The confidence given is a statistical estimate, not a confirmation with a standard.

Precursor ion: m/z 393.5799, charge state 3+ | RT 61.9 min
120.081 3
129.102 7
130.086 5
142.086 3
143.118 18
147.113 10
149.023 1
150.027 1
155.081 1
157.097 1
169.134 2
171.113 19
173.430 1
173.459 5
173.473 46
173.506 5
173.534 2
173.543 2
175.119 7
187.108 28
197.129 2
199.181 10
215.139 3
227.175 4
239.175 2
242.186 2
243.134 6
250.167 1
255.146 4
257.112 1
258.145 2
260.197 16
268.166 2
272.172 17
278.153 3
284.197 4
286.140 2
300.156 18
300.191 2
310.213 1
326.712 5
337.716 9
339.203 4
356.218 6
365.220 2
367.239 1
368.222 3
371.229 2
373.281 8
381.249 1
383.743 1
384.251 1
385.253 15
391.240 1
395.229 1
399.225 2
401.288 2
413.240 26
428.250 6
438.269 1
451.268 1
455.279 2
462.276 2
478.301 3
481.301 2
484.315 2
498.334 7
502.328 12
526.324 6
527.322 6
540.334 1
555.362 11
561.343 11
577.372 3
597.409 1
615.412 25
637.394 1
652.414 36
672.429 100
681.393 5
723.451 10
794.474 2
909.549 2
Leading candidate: VGLK[Carboxymethyl]APGIIPR, 75%
Measured neutral mass: 1177.718 Da
Peak assignments: y1 175.119, y2 272.172, y3 385.253, y4 498.334, y5 555.362, y6 652.414, y6(2+) 326.712, y7 723.451, y8 909.549, y8(2+) 455.279, y10(2+) 540.334, b2 157.097, b5 527.322, b7 681.393, b8 794.474, y2-NH3 255.146, b4-H2O 438.269, a2 129.102, a3 242.186, internal PGI 268.166, internal GII 284.197, internal APGI 339.203, internal LK[Carboxymethyl]A 371.229, internal PGII 381.249, internal GLK[Carboxymethyl]A 428.250, internal PGIIP 478.301

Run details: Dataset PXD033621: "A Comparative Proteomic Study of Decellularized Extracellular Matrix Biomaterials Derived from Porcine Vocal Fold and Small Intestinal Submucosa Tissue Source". organism=Sus scrofa. The study compares the proteomes of decellularized extracellular matrix (dECM) biomaterials from two porcine tissue sources. Native vocal fold tissue, vocal fold dECM, and a commercial small intestinal submucosa dECM were each analysed in six runs. Recorded for this sample: material: vocal fold; treatment: native (not decellularized). Digestion of the proteins employed trypsin. Measurements were performed with Orbitrap Fusion as the instrument.